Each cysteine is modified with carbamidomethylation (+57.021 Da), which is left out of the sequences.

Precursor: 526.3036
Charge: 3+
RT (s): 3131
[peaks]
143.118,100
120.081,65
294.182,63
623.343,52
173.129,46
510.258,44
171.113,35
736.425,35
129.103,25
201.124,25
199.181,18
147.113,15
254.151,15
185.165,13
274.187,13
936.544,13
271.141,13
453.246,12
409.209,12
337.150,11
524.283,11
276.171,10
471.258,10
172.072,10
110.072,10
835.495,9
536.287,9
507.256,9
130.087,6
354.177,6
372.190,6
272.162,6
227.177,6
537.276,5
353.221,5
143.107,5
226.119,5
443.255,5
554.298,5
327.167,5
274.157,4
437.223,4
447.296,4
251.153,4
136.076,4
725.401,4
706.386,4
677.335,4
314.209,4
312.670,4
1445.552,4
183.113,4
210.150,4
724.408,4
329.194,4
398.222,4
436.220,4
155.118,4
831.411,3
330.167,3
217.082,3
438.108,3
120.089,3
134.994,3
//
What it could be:
1. AVTVGNVTVIITDFK	almost certain
Modified residues: none | Molecular formula: C72H121N17O22 | Calculated monoisotopic mass: 1575.8872 Da | Mass error: +1.1 ppm | Protein: RING1 and YY1-binding protein (RYBP, Q8N488) | Position in protein: 160-174 | Observed mass: 1575.889 Da | Residues the ladder does not order: A1-V2, V4-V7
Fragment annotation: 120.081 imm F; 129.103 y(1)-H2O; 130.087 y(1)-NH3; 143.118 a(2); 147.113 y(1); 171.113 b(2); 172.072 int(GN); 173.129 int(VT-CO); 183.113 int(VT-H2O); 199.181 int(II-CO); 201.124 int(VT); 217.082 int(TD); 227.177 int(II); 254.151 b(3)-H2O; 271.141 int(VGN); 272.162 b(3); 276.171 y(2)-H2O; 294.182 y(2); 314.209 int(TVI); 330.167 int(ITD); 353.221 b(4)-H2O; 372.190 int(TVGN); 409.209 y(3); 443.255 int(IITD); 510.258 y(4); 524.283 b(6)-H2O; 623.343 y(5); 724.408 b(8)-H2O; 736.425 y(6); 835.495 y(7); 936.544 y(8)

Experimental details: In terms of species, the sample is from Homo sapiens. Fragmentation = HCD.